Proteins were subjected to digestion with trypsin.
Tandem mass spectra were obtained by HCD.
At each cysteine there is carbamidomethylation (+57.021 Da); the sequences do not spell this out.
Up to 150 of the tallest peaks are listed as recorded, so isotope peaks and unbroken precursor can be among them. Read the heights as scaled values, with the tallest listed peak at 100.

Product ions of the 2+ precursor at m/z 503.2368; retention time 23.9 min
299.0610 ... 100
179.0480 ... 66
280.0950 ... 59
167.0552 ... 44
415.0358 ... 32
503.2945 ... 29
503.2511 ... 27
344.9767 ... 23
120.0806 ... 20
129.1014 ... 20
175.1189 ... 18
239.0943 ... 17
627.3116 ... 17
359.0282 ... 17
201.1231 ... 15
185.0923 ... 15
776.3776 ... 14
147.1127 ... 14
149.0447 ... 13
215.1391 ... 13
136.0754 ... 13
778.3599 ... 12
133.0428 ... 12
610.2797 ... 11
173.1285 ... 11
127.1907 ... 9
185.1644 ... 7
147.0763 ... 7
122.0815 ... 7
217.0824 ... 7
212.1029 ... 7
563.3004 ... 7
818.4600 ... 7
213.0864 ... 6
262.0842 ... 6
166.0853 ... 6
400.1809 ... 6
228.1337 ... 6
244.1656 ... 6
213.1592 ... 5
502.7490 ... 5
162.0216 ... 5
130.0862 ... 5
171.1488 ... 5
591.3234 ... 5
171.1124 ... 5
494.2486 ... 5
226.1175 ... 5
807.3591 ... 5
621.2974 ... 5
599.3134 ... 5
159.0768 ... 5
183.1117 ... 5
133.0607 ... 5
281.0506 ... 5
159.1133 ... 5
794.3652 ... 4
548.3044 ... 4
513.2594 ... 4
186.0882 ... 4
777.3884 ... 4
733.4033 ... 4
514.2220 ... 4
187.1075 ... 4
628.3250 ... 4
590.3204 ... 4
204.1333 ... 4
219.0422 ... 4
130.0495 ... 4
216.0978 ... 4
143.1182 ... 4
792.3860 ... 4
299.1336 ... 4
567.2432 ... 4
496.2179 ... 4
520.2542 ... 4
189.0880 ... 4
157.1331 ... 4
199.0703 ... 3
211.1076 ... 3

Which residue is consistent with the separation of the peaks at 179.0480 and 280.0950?
Delta = 101.0470; match: threonine (T) (residue mass 101.0477).

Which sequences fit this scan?
NPSTNIVTC (99%)

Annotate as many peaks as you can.
m/z 179.0480: y1
m/z 280.0950: y2
m/z 627.3116: b6
m/z 133.0428: C(cam) immonium
m/z 610.2797: b6-NH3
m/z 212.1029: b2
m/z 262.0842: y2-H2O
m/z 400.1809: b4
m/z 599.3134: a6
m/z 794.3652: y7
m/z 514.2220: b5
m/z 299.1336: b3
m/z 496.2179: b5-H2O

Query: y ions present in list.
y1, y2 and y7.

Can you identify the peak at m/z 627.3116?
For m/z 627.3116, the assignment is b6: the first 6 residues (NPSTNI), charge 1+.